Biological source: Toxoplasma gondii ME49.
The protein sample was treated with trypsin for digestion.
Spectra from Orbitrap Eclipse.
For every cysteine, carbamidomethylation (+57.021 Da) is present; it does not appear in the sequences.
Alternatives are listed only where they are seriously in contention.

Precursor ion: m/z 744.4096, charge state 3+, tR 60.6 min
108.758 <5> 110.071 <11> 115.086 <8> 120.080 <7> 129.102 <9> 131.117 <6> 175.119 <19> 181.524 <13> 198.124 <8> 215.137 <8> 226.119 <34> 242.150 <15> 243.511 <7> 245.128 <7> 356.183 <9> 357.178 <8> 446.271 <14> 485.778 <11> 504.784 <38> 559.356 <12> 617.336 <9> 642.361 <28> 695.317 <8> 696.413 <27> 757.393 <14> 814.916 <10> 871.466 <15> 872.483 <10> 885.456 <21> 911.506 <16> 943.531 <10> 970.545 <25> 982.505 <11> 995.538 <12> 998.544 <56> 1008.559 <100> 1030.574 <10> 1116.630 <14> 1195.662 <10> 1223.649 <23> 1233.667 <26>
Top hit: LQDQRPFLPQPSQHLLASR, near certain, 99%
Formula: C99H159N31O28
Calculated mass: 2230.1971 Da
Matched intensity: 71%
Cleavages seen: 10 of 18
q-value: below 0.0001
Protein's organism: Toxoplasma gondii
Neutral mass: 2230.207 Da
Fragment ions:
ion	m/z
y(9)	1008.559
b(8)	998.544
y(9) 2+	504.784
PQ internal	226.119
y(6)	696.413
y(11)	1233.667
a(8)	970.545
b(10)	1223.649
b(7)	885.456
y(1)	175.119
y(8)	911.506
b(2)	242.150
y(4)	446.271
y(5)	559.356
y(17) 2+	995.538
Imm-H	110.071
a(10)	1195.662
y(11) 2+	617.336
b(3)	357.178
PQ-CO internal	198.124
Imm-F	120.080
y(2)-NH3	245.128